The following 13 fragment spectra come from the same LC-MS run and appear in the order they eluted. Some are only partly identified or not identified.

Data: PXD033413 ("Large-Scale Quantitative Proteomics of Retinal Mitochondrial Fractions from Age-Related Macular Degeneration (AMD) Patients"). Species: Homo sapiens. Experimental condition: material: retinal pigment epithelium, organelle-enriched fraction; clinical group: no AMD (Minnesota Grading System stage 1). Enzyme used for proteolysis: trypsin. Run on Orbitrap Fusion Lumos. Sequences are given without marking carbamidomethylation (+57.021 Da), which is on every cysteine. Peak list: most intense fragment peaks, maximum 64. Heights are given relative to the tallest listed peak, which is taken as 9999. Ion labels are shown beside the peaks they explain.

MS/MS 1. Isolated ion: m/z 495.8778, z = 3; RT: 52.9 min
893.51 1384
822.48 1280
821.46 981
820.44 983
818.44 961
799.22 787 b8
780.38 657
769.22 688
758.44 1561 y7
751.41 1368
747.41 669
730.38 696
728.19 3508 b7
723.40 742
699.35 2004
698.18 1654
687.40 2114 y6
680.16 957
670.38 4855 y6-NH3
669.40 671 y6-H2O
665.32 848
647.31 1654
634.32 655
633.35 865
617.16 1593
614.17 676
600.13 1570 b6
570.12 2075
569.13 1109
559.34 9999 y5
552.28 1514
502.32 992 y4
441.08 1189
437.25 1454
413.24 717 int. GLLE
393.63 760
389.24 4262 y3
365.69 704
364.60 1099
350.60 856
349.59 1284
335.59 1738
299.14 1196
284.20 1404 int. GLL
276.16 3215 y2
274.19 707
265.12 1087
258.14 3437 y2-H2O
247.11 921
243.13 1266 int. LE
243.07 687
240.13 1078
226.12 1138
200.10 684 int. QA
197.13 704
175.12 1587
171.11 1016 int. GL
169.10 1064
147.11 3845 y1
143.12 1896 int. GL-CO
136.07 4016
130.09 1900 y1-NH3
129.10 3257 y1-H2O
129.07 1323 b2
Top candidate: AGMSAEQAQGLLEK + an iron(III) ion in place of three protons (+52.911 Da) (site open) (strong)
Taxon: Homo sapiens

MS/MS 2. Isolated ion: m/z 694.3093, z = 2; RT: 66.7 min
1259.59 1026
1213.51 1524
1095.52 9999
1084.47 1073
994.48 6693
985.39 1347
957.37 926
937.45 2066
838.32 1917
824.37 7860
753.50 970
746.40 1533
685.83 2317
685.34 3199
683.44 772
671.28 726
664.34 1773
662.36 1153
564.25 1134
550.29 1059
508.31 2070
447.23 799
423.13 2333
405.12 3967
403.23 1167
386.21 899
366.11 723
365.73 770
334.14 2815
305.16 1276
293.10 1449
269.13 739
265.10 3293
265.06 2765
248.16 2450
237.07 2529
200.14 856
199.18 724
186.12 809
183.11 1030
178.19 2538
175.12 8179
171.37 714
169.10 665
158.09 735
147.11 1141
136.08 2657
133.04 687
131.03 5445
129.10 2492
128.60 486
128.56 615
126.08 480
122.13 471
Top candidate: unassigned

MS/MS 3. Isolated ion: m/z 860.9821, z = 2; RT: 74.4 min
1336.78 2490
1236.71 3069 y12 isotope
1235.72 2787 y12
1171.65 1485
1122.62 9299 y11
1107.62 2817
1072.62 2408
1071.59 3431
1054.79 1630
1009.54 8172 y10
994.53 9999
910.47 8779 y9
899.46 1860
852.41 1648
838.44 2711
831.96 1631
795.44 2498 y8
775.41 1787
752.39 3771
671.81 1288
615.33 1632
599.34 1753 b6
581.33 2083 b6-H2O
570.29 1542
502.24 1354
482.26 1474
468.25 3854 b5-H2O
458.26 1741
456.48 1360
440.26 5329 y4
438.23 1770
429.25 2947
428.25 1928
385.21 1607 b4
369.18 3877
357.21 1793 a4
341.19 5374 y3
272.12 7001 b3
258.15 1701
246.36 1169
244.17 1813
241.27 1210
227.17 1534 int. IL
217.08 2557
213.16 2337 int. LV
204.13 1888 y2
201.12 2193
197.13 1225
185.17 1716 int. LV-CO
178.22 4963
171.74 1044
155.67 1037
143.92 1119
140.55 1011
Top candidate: VGDITILVN(+0.98)NAAVVHGK (very strong)
Bonds covered: 10 of 16 | Taxon: Homo sapiens

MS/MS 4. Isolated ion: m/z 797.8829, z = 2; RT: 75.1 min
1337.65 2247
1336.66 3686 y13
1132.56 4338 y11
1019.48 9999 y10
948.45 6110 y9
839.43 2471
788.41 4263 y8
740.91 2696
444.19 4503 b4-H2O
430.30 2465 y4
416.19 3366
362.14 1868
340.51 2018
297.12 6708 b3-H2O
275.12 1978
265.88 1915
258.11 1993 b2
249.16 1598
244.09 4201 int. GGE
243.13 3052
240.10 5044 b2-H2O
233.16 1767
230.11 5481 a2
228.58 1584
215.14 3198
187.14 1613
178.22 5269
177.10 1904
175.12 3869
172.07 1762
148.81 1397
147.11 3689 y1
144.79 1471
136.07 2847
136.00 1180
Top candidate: EQGFIACGGEDGLLK selected as M+1 (very strong)
Bonds covered: 7 of 14 | Taxon: Homo sapiens

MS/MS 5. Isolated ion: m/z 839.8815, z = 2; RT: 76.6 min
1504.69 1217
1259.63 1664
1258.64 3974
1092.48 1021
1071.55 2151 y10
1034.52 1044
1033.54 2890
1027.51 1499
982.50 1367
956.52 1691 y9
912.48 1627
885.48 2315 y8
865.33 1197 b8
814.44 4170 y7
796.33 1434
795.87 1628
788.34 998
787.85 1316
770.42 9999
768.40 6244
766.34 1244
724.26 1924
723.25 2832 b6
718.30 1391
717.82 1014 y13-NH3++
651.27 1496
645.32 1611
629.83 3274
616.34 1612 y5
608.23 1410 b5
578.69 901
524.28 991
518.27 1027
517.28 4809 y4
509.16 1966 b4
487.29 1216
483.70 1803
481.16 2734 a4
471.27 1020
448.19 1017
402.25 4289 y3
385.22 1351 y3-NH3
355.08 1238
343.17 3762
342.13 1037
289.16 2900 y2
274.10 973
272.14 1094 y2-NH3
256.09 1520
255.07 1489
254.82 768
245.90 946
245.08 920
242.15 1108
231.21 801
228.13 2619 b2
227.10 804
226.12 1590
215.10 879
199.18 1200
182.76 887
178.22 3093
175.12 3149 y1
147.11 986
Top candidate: LNVEVDAAPTVDLNR + an iron(III) ion in place of three protons (+52.911 Da) (site open) (strong)
Taxon: Homo sapiens

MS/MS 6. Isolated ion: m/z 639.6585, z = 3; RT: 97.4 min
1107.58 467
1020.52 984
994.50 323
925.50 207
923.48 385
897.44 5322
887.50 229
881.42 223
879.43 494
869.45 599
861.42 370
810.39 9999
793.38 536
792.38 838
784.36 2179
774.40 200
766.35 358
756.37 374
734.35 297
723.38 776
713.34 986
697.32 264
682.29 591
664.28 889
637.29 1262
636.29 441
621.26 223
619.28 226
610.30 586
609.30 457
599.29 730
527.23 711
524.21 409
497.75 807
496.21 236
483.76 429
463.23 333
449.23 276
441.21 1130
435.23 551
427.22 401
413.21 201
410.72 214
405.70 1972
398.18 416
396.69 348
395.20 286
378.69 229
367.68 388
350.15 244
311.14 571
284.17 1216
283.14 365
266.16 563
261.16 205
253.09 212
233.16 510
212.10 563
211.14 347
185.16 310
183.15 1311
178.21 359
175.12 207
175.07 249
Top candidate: no peptide assigned

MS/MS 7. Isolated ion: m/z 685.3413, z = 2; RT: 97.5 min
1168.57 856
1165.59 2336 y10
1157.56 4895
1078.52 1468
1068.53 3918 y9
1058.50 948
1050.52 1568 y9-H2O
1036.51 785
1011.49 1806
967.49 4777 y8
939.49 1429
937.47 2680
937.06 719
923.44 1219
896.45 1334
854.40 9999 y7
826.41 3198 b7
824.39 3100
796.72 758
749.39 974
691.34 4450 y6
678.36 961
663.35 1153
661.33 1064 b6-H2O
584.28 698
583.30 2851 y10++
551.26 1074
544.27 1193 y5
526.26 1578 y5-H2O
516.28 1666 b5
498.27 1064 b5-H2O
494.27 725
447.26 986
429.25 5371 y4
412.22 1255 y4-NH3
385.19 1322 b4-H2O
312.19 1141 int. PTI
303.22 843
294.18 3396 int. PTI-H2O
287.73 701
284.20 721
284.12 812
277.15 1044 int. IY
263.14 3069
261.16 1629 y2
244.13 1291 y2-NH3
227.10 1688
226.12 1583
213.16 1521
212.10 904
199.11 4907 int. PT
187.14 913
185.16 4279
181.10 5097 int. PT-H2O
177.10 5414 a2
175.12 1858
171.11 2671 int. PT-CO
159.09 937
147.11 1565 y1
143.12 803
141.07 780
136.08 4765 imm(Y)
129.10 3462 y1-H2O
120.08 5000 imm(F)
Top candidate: GFPTIYFS(+27.99)PANK (strong)
Bonds covered: 9 of 11 | Taxon: Homo sapiens

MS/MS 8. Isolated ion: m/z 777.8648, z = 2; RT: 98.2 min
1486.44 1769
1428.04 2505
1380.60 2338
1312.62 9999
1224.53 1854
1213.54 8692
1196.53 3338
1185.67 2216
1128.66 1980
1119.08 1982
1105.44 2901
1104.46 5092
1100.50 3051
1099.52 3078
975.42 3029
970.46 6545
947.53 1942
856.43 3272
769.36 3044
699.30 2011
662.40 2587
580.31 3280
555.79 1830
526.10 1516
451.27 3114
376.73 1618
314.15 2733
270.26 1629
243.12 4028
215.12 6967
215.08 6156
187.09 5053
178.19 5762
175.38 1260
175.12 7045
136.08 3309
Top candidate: no reliable match

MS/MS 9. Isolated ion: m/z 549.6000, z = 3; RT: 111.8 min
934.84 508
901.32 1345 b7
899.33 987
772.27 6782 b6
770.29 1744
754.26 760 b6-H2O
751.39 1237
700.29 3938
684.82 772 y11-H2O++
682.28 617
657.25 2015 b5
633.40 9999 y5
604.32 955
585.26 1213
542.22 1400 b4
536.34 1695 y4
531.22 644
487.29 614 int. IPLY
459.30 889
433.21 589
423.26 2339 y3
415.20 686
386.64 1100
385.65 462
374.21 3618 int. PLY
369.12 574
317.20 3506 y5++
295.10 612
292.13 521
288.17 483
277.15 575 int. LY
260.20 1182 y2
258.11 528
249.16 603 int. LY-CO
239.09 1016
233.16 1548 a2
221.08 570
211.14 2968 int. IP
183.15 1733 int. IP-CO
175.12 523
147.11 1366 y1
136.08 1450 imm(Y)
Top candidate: LFQEDDEIPLYLK with an aluminium ion in place of three protons (+23.958 Da); the site is not settled (strong)
Taxon: Homo sapiens

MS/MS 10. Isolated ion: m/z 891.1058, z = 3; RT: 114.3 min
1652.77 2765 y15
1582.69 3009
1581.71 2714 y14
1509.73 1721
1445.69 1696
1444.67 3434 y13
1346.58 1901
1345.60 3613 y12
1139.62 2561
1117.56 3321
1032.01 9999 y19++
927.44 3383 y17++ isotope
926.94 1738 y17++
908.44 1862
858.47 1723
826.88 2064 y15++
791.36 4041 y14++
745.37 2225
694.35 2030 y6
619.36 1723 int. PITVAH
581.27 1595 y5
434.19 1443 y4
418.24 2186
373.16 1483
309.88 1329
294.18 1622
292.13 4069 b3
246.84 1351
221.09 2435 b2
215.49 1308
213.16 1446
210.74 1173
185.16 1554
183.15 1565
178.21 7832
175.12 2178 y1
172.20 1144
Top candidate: YGAFGLPITVAHVD(-18.01)GQTHMLFGSDR (weak); or YGAFGLPITVAHVDGQT(-18.01)HMLFGSDR (very weak)
Taxon: Homo sapiens

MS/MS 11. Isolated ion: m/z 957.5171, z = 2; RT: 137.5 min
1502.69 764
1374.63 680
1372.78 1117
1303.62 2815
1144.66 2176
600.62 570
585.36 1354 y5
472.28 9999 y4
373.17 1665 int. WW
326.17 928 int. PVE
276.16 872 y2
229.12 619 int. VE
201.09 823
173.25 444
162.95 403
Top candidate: ATQPMKSVLWWLPVEK selected as M+1 (weak)

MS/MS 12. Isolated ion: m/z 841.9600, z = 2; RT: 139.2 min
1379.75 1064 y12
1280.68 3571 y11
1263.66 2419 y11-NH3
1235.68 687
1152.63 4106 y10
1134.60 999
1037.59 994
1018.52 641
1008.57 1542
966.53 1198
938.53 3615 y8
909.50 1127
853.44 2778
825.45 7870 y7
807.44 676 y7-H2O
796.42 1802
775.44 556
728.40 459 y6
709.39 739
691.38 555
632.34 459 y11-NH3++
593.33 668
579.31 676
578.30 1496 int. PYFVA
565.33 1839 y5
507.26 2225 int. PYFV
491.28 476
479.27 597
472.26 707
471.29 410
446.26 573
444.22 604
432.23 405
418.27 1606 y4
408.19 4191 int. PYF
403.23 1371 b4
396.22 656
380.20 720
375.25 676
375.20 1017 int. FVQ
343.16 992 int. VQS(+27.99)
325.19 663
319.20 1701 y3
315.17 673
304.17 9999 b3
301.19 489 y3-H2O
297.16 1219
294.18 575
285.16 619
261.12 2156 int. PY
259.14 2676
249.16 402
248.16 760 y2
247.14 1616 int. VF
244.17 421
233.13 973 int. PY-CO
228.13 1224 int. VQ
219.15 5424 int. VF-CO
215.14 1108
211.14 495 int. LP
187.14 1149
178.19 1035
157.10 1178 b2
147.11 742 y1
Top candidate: GVFVQS(+27.99)VLPYFVATK (strong)
Bonds covered: 12 of 14 | Taxon: Homo sapiens

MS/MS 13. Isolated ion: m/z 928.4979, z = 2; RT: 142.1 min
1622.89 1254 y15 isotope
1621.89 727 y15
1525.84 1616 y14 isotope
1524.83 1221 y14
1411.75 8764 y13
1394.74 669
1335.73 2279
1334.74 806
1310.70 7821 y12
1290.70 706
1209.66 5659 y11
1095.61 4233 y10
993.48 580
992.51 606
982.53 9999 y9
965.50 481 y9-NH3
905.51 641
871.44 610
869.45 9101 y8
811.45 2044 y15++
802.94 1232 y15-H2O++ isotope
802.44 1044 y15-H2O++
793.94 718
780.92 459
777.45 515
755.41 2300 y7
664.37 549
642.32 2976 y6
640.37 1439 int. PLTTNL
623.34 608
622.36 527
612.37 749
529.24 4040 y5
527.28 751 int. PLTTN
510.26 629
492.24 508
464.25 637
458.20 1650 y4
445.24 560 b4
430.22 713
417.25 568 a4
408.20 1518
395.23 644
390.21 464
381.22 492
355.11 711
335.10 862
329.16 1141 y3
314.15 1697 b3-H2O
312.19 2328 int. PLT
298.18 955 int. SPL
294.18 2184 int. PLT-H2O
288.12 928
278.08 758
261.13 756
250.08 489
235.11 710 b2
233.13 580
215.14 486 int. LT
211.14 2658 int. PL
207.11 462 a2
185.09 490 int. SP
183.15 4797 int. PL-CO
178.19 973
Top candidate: FSPLTTNLINLLAEN(-17.03)GR (moderate)